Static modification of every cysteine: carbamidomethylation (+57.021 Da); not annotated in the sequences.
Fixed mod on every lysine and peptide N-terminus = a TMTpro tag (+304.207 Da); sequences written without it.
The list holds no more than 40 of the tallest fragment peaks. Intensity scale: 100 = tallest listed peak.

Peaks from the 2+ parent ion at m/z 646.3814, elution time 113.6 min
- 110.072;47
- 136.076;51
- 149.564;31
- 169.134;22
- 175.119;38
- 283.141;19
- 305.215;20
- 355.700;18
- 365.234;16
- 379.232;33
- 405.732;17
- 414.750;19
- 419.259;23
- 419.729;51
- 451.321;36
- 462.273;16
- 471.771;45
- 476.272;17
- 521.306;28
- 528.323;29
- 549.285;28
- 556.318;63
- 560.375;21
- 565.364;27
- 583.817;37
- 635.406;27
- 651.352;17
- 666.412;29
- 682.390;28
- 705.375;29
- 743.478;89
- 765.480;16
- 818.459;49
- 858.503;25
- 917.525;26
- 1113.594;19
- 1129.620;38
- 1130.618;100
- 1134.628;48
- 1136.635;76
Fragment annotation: 175.119 y1 | 743.478 y7 | 858.503 y8 | 549.285 b2 | 705.375 b4 | 818.459 b5 | 917.525 b6 | 305.215 whole tag
Potential peptides:
#1 EDVGLVVTR - confident, 99%
Elemental formula: C50[13C]7H99N13[15N]2O18
Calculated monoisotopic mass: 1290.7468 Da
Precursor mass error: +1.1 ppm
Organism: Mus musculus

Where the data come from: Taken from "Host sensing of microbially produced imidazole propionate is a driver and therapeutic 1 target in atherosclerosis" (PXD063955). The sample was prepared from Mus musculus. Protein cleavage by trypsin. Acquisition details: instrument Orbitrap Fusion, fragmentation HCD.